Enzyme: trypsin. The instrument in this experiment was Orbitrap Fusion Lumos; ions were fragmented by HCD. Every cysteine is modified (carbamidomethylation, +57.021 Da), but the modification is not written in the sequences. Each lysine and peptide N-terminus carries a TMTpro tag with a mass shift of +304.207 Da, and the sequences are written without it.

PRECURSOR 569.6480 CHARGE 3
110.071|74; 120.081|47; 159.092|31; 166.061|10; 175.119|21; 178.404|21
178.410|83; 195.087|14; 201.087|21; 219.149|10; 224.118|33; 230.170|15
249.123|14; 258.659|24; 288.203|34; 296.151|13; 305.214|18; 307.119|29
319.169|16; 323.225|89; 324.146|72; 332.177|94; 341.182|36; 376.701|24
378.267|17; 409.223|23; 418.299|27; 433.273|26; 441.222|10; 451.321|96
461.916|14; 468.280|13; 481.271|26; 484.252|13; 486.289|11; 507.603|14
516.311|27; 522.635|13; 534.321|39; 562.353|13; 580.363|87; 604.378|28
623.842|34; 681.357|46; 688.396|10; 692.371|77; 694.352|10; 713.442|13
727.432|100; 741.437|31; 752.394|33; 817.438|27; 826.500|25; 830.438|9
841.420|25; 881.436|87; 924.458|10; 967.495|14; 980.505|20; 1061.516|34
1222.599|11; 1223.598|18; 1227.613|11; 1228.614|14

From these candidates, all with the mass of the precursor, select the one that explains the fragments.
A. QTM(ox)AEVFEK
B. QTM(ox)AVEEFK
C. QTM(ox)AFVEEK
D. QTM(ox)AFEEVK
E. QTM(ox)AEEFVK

Answer: A (QTM(ox)AEVFEK).

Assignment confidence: 99%
Ion assignments:
120.081 immonium F
305.214 whole tag
433.273 b1
451.321 y1
516.311 b2-H2O
534.321 b2
562.353 y2-H2O
580.363 y2
681.357 b3
688.396 b4-CH4SO
727.432 y3
752.394 b4
817.438 b5-CH4SO
826.500 y4
881.436 b5
980.505 b6